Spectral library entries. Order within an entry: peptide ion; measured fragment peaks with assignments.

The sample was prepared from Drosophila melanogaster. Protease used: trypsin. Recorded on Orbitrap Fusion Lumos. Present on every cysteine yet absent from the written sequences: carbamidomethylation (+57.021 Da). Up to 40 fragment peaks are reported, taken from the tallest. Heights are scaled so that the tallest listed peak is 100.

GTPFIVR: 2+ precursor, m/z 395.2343
mz 86.096 abund 6 (imm(L/I))
mz 113.070 abund 2
mz 120.080 abund 4 (imm(F))
mz 131.082 abund 3 (a2)
mz 147.113 abund 2
mz 154.033 abund 2
mz 158.136 abund 6
mz 159.075 abund 3 (b2)
mz 173.127 abund 6
mz 175.118 abund 7 (y1)
mz 178.223 abund 4
mz 185.129 abund 2
mz 201.123 abund 6
mz 217.132 abund 11
mz 234.139 abund 3
mz 245.130 abund 6
mz 251.061 abund 3
mz 274.185 abund 3 (y2)
mz 313.257 abund 15
mz 345.220 abund 3
mz 377.173 abund 100
mz 387.271 abund 18 (y3)
mz 534.339 abund 36 (y4)
mz 587.345 abund 4
mz 589.342 abund 8
mz 602.359 abund 5
mz 603.363 abund 12
mz 604.368 abund 31
mz 631.395 abund 52 (y5)
mz 632.385 abund 11
P(correct): 98%

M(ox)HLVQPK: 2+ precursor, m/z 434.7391
mz 98.983 abund 18
mz 110.070 abund 8 (imm(H))
mz 129.101 abund 17 (y1-H2O)
mz 136.074 abund 12
mz 147.113 abund 7 (y1)
mz 159.112 abund 26
mz 168.076 abund 9
mz 175.117 abund 13
mz 178.225 abund 8
mz 208.952 abund 8
mz 210.950 abund 12
mz 221.103 abund 29 (b2-CH4SO)
mz 226.151 abund 9
mz 232.140 abund 17
mz 244.165 abund 43 (y2)
mz 285.100 abund 21 (b2)
mz 292.169 abund 8
mz 354.213 abund 8 (y3-H2O)
mz 355.201 abund 13 (y3-NH3)
mz 361.220 abund 26 (y6++)
mz 369.199 abund 25
mz 370.212 abund 8
mz 380.213 abund 8
mz 394.225 abund 25
mz 398.186 abund 14 (b3)
mz 416.722 abund 10
mz 470.247 abund 51
mz 471.273 abund 21
mz 497.257 abund 18 (b4)
mz 518.246 abund 8
mz 583.331 abund 40
mz 584.372 abund 59 (y5)
mz 625.316 abund 11 (b5)
mz 680.308 abund 14
mz 681.313 abund 41
mz 682.375 abund 19
mz 739.422 abund 20
mz 804.465 abund 38
mz 849.467 abund 100
mz 868.467 abund 44 (precursor)
P(correct): 99%

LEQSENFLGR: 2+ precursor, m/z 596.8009
mz 110.070 abund 18
mz 114.162 abund 5
mz 120.080 abund 33 (imm(F))
mz 127.051 abund 6
mz 129.102 abund 6
mz 136.075 abund 16
mz 147.113 abund 11
mz 175.117 abund 8 (y1)
mz 199.183 abund 9
mz 215.138 abund 24 (a2)
mz 225.099 abund 13
mz 232.137 abund 14 (y2)
mz 243.134 abund 25 (b2)
mz 346.325 abund 9
mz 356.073 abund 10
mz 357.249 abund 11
mz 358.070 abund 12
mz 363.611 abund 9
mz 466.734 abund 26 (y8-H2O++)
mz 587.317 abund 33
mz 606.333 abund 18 (y5)
mz 619.362 abund 21
mz 637.308 abund 15
mz 659.386 abund 15
mz 671.325 abund 16
mz 677.643 abund 13
mz 698.348 abund 13
mz 713.131 abund 25
mz 735.371 abund 15 (y6)
mz 820.071 abund 21
mz 822.411 abund 94 (y7)
mz 835.402 abund 22
mz 901.517 abund 21
mz 913.962 abund 19
mz 950.458 abund 100 (y8)
mz 1054.563 abund 36
mz 1079.544 abund 22
P(correct): 99%